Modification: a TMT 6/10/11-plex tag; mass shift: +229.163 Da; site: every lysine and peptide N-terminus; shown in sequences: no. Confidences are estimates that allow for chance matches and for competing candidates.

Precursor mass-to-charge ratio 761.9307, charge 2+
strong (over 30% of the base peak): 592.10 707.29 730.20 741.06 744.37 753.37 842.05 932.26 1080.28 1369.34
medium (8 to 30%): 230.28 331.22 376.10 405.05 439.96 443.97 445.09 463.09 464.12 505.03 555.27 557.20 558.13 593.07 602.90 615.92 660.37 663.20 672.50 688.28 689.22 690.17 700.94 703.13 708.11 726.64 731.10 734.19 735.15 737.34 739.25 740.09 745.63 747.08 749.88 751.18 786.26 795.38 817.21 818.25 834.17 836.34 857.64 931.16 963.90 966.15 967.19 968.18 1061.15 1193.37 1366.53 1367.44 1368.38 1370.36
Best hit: TIIMQDESK (very strong, 99%)
Modifications: only the fixed ones
Calculated mass: 1521.8478 Da
Error: -0.6 ppm
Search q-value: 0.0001
From protein: Dedicator of cytokinesis protein 5 (DOCK5, Q9H7D0)
Species: Homo sapiens
Order taken from the database: none
Explained peaks: 376.10 -> y1 | 463.09 -> y2 | 592.10 -> y3 | 707.29 -> y4 | 966.15 -> y6 | 331.22 -> b1 | 443.97 -> b2 | 557.20 -> b3 | 688.28 -> b4 | 931.16 -> b6 | 689.22 -> y4-18 | 817.21 -> y5-18 | 445.09 -> b2 iso1 | 464.12 -> y2 iso1 | 708.11 -> y4 iso1

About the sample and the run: The origin of the sample is Homo sapiens. Experimental condition: strain: WM3918; material: melanoma cells; genotype: CRKL overexpression; extract: anti-V5 immunoprecipitation; multiplexed groups: V5-tagged CRKL bait (6 replicates) and untagged CRKL control (5 replicates). The proteins were cleaved with trypsin. Spectra were acquired by CID fragmentation; the instrument was Orbitrap Fusion Lumos. Expect fragment mass errors of up to 0.5 m/z.